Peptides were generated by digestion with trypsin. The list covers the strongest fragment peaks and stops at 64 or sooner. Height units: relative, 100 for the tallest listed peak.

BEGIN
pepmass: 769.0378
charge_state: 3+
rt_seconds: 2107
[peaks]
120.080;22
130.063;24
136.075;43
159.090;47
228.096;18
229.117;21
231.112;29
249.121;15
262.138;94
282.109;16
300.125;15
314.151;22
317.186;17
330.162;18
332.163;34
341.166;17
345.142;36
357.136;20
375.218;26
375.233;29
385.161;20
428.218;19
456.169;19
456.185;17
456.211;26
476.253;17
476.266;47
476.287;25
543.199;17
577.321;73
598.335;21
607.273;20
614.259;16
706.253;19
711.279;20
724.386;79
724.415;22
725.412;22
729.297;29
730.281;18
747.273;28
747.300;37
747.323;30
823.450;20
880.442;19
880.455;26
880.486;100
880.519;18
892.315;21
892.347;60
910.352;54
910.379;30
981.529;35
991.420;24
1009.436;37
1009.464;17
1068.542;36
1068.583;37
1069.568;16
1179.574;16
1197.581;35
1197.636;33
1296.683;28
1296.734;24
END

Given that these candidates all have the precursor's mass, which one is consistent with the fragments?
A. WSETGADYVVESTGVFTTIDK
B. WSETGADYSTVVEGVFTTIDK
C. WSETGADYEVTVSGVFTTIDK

Candidate A: WSETGADYVVESTGVFTTIDK. Matching b and y ions: 14 for A, 9 for B and 9 for C.

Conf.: 99%
Peaks accounted for:
  120.080 imm(F)
  136.075 imm(Y)
  159.090 imm(W)
  229.117 internal VE
  231.112 internal FT-H2O
  249.121 internal FT
  262.138 y2
  330.162 internal TID
  375.218 y3
  476.266 y4
  577.321 y5
  614.259 b6-H2O
  724.386 y6
  729.297 b7-H2O
  747.300 b7
  823.450 y7
  880.486 y8
  892.347 b8-H2O
  910.352 b8
  981.529 y9
  991.420 b9-H2O
  1009.436 b9
  1068.542 y10
  1179.574 y11-H2O
  1197.581 y11
  1296.683 y12